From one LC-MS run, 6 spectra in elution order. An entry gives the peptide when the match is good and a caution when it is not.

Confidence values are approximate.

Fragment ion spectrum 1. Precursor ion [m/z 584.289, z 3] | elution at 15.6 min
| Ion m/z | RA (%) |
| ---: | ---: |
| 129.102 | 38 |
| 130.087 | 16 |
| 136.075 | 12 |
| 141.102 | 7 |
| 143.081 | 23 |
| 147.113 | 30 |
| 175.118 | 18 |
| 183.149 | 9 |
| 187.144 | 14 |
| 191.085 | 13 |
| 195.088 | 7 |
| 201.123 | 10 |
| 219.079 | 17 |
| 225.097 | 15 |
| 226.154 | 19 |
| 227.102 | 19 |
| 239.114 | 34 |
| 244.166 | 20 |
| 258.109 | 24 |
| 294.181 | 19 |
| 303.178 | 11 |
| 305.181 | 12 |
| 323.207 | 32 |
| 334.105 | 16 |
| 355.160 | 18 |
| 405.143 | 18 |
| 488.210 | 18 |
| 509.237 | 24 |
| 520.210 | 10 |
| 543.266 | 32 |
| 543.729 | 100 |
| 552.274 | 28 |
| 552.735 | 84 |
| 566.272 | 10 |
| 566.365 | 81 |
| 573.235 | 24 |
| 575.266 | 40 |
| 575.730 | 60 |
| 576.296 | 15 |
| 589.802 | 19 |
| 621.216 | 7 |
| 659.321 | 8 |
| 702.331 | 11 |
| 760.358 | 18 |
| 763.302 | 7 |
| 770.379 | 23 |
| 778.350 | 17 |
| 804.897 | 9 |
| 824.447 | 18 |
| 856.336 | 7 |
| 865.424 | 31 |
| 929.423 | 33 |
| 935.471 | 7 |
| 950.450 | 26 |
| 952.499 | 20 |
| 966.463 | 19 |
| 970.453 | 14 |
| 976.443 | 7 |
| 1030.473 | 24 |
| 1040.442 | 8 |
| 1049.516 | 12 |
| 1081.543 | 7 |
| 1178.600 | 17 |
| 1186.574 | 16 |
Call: AADVAHHVTAW[Oxidation]AAETGK
Confidence in the match: likely, 70%
Alternative assignments: nothing close
Annotation: y1-18 = 129.10, y1 = 147.11, y9 = 950.45, b3 = 258.11, b2 = 143.08, y7-18 = 760.36, y1-17 = 130.09, y11 = 1186.57, y6 = 576.30, y3 = 305.18, y10 = 1049.52, b7 = 702.33, y15(2+) = 804.90, b13(2+) = 659.32

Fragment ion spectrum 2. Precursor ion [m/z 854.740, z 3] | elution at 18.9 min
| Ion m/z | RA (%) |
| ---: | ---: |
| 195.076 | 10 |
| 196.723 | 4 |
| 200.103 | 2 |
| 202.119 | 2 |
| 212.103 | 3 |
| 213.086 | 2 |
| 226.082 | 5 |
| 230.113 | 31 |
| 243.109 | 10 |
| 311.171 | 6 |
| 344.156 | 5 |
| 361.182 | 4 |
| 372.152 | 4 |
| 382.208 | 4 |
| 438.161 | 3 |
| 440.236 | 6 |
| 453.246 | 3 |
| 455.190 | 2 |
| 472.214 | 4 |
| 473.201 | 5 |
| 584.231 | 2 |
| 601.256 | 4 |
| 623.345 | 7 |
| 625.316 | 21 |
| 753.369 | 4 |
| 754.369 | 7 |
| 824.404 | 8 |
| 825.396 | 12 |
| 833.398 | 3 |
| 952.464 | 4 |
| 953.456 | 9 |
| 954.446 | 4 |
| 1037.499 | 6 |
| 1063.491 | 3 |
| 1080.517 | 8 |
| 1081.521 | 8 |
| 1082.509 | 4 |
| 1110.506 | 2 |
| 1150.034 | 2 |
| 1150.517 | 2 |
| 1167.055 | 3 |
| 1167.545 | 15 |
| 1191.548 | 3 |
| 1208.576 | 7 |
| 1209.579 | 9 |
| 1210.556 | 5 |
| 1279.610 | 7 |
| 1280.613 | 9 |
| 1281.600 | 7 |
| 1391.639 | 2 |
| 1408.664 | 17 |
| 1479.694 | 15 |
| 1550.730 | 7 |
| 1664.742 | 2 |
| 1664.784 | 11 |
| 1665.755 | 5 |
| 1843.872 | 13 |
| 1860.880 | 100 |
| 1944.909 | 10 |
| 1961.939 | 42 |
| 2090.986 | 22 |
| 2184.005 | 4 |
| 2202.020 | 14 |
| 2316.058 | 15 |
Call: TQNQETPVNAAQAQQQAQ[Deamidated]GQQHR
Confidence in the match: toss-up, 60%
Alternative assignments: TQNQETPVNAAQAQQQ[Deamidated]AQGQQHR (long shot, 15%); TQNQETPVNAAQAQ[Deamidated]QQAQGQQHR (long shot, 10%); TQNQETPVNAAQAQQ[Deamidated]QAQGQQHR (long shot, 10%)
From protein: Trehalose-6-phosphate phosphatase (SMACR_07606, A0A8S9A197)
Species: Sordaria macrospora
Annotation, taking the likeliest candidate: y17 = 1860.88, y18 = 1961.94, b2 = 230.11, y19 = 2090.99, y5 = 625.32, y12 = 1408.66, y13 = 1479.69, y21-17 = 2316.06, y20-17 = 2202.02, y17-17 = 1843.87, y7 = 825.40, y15 = 1664.78, int(QN) = 243.11, y18-17 = 1944.91, y8 = 953.46, y10 = 1209.58, y11 = 1280.61, y9 = 1081.52, y14 = 1550.73, y6 = 754.37, parent(2+) = 1281.60, y3 = 440.24, int(PVN) = 311.17, y19-17(2+) = 1037.50, int(NQET) = 473.20, b3 = 344.16, int(NQE) = 372.15, b4 = 472.21, b5 = 601.26, int(PVNA) = 382.21, int(PVNAA) = 453.25, b2-18 = 212.10, y21(2+) = 1167.06, b4-17 = 455.19, a2 = 202.12, b2-17 = 213.09, y12-17 = 1391.64, b5-17 = 584.23, int(AQ) = 200.10

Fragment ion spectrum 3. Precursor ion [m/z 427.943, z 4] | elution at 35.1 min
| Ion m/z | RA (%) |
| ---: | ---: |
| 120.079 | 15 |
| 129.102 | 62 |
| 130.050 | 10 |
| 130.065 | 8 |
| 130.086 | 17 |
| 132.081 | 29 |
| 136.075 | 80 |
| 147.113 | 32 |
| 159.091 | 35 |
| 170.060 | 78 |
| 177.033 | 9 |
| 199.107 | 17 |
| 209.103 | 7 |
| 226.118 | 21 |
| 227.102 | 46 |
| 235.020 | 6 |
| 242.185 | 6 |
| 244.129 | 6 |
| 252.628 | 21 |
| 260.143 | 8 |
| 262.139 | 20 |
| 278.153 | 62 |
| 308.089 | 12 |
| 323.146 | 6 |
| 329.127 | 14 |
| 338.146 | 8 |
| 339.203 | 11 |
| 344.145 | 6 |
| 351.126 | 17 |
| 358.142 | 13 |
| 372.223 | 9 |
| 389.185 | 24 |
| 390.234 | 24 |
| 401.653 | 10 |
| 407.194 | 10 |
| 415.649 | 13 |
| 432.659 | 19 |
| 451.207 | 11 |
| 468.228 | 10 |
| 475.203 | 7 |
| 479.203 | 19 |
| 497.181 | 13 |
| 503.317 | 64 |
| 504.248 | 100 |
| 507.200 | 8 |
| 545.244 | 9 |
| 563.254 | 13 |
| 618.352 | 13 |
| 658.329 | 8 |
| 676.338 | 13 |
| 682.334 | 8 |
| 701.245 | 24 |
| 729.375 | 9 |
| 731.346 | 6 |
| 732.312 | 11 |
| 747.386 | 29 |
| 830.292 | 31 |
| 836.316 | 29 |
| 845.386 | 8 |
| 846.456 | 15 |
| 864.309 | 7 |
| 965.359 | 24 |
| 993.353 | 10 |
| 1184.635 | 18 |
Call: VC[Glutathione]ANHYIVPEMK
Confidence in the match: very likely, 85%
Alternative assignments: nothing close
Backbone bonds with an ion: 6 of 11
Residues the ladder does not order: V1-H5, I7-V8
Annotation: y4 = 504.25, immonium Y = 136.08, y2 = 278.15, y1-18 = 129.10, y1 = 147.11, b5 = 830.29, a6 = 965.36, y3-18 = 389.19, y4(2+) = 252.63, y1-17 = 130.09, int(PEM) = 358.14, b5(2+) = 415.65, b6(2+) = 497.18, b6 = 993.35, y3 = 407.19, y2-18 = 260.14, int(ANH) = 323.15

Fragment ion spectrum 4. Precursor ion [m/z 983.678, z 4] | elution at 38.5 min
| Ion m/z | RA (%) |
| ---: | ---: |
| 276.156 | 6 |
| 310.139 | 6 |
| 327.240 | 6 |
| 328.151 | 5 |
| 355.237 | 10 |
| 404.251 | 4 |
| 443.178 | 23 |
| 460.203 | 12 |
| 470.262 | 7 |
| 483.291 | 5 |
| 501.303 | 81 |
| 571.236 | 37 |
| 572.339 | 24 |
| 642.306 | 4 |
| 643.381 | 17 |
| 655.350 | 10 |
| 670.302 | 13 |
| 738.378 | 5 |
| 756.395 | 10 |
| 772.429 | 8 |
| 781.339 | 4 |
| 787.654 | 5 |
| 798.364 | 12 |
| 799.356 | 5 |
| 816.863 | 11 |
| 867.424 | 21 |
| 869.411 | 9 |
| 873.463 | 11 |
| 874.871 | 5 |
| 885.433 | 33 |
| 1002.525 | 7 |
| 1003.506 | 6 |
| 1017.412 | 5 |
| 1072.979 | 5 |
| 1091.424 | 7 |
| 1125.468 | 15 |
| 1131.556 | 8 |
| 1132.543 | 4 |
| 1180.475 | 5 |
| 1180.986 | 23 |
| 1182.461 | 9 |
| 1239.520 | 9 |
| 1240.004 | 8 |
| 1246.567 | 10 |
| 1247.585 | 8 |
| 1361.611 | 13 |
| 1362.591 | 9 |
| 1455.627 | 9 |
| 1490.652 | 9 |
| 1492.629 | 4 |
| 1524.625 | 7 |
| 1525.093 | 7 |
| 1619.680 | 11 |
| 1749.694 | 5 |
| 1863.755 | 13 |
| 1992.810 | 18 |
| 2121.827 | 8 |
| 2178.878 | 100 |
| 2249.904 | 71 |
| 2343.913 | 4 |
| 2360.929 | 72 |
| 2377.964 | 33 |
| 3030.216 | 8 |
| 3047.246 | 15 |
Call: AAIVN[Deamidated]GQTEPTEDQVQAGEEDEEEDDEETEAAPKEK
Confidence in the match: very likely, 95%
Alternative assignments: nothing close
Backbone bonds with an ion: 25 of 35
From protein: Nucleosome assembly protein (SMACR_04506, A0A8S9A309)
Species: Sordaria macrospora
Residues the ladder does not order: A1-V4, G6-Q7, P10-V15, E35-K36
Annotation: y19 = 2178.88, y4 = 501.30, y21-17 = 2360.93, y20 = 2249.90, int(PTEDQ) = 571.24, b9 = 885.43, y21 = 2377.96, y5 = 572.34, int(PTED) = 443.18, y21-17(2+) = 1180.99, b9-18 = 867.42, y17 = 1992.81, y6 = 643.38, y27 = 3047.25, y20(2+) = 1125.47, int(PTEDQV) = 670.30, y16 = 1863.76, y12 = 1361.61, y8 = 873.46, y14 = 1619.68, b7 = 655.35, y11 = 1246.57, b8 = 756.40, b4 = 355.24, y13 = 1490.65, y7 = 772.43, y10 = 1131.56, y18 = 2121.83, y27-17 = 3030.22, b5 = 470.26, y9 = 1002.53, int(TEP-18) = 310.14, a4 = 327.24, y2 = 276.16, int(TEP) = 328.15, y21-18(2+) = 1180.48, b8-18 = 738.38, y15(2+) = 874.87, y4-18 = 483.29, y3 = 404.25

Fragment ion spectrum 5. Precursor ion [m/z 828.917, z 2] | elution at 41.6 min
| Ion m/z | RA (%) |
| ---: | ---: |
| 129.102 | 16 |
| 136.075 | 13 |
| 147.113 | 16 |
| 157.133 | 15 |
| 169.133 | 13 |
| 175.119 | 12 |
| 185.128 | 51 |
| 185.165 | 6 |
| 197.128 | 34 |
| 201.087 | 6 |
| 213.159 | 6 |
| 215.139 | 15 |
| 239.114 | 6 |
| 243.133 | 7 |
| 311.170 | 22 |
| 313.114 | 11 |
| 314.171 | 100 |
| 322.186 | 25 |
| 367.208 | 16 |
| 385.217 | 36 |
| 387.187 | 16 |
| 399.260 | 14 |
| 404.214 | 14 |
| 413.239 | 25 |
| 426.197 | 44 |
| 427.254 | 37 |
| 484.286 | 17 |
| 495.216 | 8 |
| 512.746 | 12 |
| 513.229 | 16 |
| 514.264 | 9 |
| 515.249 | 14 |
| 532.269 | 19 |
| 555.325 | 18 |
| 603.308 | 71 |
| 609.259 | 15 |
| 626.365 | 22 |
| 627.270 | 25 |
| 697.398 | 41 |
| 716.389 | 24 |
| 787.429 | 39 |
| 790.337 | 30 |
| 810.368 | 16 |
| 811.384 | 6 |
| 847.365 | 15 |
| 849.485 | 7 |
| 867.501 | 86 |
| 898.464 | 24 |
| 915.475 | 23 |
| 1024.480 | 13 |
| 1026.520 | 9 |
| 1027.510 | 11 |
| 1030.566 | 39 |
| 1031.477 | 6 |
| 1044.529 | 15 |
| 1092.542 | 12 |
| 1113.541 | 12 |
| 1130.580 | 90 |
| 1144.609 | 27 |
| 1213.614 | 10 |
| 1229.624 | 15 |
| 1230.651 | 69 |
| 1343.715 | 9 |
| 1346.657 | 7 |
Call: [Delta:H(2)C(2)]-LGNDSNYGLAAAVHTK
Confidence in the match: very likely, 90%
Alternative assignments: nothing close
Backbone bonds with an ion: 13 of 15
From protein: Aldehyde dehydrogenase (SMACR_08869, A0A8S8ZEQ2)
Species: Sordaria macrospora
Residues the ladder does not order: L1-G2, H14-T15
Annotation: y9 = 867.50, b4 = 426.20, y7 = 697.40, y10 = 1030.57, y3 = 385.22, b2 = 197.13, b7 = 790.34, y11 = 1144.61, b6 = 627.27, b3 = 311.17, y6 = 626.37, y5 = 555.33, y4 = 484.29, y1-18 = 129.10, y1 = 147.11, y3-18 = 367.21, b5 = 513.23, b6-18 = 609.26, b8 = 847.37, immonium Y = 136.08, a2 = 169.13, b5-18 = 495.22, y13 = 1346.66, y9-18 = 849.49, b10 = 1031.48

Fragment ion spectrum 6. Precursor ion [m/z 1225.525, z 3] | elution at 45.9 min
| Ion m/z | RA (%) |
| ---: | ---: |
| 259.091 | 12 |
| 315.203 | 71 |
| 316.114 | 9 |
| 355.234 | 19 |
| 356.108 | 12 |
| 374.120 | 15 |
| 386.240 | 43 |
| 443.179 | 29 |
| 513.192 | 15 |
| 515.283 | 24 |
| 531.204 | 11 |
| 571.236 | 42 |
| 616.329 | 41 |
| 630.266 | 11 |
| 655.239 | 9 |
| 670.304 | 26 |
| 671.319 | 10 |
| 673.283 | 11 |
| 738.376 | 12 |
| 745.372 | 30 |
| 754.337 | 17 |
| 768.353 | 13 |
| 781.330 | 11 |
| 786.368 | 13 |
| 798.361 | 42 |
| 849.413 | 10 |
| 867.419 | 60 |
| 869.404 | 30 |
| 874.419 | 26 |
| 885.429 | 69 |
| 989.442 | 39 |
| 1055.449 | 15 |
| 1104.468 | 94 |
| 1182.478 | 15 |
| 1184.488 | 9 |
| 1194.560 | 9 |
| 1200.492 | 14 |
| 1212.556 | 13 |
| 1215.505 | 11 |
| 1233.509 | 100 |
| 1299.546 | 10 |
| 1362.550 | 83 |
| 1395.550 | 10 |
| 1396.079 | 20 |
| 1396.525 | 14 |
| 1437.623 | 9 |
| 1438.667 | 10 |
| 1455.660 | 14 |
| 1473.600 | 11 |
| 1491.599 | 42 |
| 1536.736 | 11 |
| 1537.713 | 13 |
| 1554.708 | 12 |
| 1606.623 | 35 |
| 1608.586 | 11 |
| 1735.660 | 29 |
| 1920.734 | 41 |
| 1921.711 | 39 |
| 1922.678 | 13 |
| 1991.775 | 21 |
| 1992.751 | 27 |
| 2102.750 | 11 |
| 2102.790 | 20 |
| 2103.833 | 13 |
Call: AAIVN[Deamidated]GQTEPTEDQVQAGEEDEEEDDEETEAAPK
Confidence in the match: very likely, 85%
Alternative assignments: AAIVNGQ[Deamidated]TEPTEDQVQAGEEDEEEDDEETEAAPK (long shot, 10%)
Backbone bonds with an ion: 18 of 33
From protein: Nucleosome assembly protein (SMACR_04506, A0A8S9A309)
Species: Sordaria macrospora
Residues the ladder does not order: A1-V4, N5-E9, P10-Q14, V15-Q16, G18-E19, A32-K34
Annotation, taking the likeliest candidate: y11 = 1233.51, y10 = 1104.47, y12 = 1362.55, y3 = 315.20, b9 = 885.43, b9-18 = 867.42, y4 = 386.24, y13 = 1491.60, int(PTEDQ) = 571.24, y6 = 616.33, y17 = 1921.71, y9 = 989.44, y14 = 1606.62, y7 = 745.37, y15 = 1735.66, int(PTED) = 443.18, y18 = 1992.75, y8 = 874.42, int(PTEDQV) = 670.30, y5 = 515.28, y19-18 = 2102.79, b4 = 355.23, int(EED) = 374.12, b14 = 1455.66, b15-17 = 1537.71, int(EED-18) = 356.11, b8-18 = 738.38, int(EE) = 259.09, y11-18 = 1215.51, y13-18 = 1473.60, y25(2+) = 1395.55, int(GEE) = 316.11, b12-18 = 1194.56

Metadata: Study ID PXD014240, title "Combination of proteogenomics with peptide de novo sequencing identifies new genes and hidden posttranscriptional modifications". Sample source (organism): Sordaria macrospora. Experimental condition: strain: R19027 (wild type); genotype: wild type; genome: PRJNA391581; material: mycelium; time: 7 days; medium: BMM liquid medium; method: trypsin digestion, pH 8. Proteolysis: trypsin.